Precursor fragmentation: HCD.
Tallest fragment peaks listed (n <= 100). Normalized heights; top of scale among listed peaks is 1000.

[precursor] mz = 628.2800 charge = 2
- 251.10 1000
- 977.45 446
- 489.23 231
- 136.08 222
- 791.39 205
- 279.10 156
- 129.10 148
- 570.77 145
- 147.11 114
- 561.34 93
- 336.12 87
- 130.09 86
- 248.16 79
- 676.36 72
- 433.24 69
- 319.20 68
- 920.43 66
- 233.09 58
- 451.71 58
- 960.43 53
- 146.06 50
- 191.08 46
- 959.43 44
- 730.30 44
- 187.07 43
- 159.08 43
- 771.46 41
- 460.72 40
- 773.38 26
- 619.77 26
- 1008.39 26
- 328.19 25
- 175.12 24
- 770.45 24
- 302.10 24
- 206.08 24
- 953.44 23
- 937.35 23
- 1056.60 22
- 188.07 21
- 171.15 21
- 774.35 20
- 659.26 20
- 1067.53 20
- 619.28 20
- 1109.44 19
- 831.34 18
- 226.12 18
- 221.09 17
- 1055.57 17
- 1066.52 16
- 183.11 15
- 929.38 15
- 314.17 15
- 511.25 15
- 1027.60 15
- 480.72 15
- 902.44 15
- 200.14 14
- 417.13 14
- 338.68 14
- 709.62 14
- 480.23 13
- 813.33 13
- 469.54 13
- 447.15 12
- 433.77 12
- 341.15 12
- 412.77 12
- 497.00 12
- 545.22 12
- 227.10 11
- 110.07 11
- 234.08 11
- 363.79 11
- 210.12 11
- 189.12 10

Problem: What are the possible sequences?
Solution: DYGEDDKNATK [90%]

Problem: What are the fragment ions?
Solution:
y1-H2O	129.10
y1-NH3	130.09
imm. Y	136.08
y1	147.11
internal GE-CO	159.08
internal GE	187.07
internal YG	221.09
y2	248.16
a2	251.10
b2	279.10
internal GED	302.10
y3	319.20
b3	336.12
y6²⁺	338.68
internal GEDD	417.13
y4	433.24
b4-H2O	447.15
y8-H2O²⁺	451.71
y8²⁺	460.72
y9-H2O²⁺	480.23
y9-NH3²⁺	480.72
y9²⁺	489.23
y5	561.34
y10²⁺	570.77
prec-H2O²⁺	619.28
prec-NH3²⁺	619.77
y6	676.36
y7-H2O	773.38
y7-NH3	774.35
y7	791.39
y8	920.43
b8	937.35
y9-H2O	959.43
y9-NH3	960.43
y9	977.45
b9	1008.39
b10	1109.44

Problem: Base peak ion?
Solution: The ion at m/z 251.10 is a2, corresponding to the first 2 residues (DY), charge 1+, minus CO.

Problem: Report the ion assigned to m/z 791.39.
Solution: m/z 791.39 = y7; the last 7 residues (DDKNATK), charge 1+.

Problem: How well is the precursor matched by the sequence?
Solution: Expected m/z 628.2755; deviation +7.2 ppm.

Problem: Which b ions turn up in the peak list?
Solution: b2, b3, b8, b9 and b10.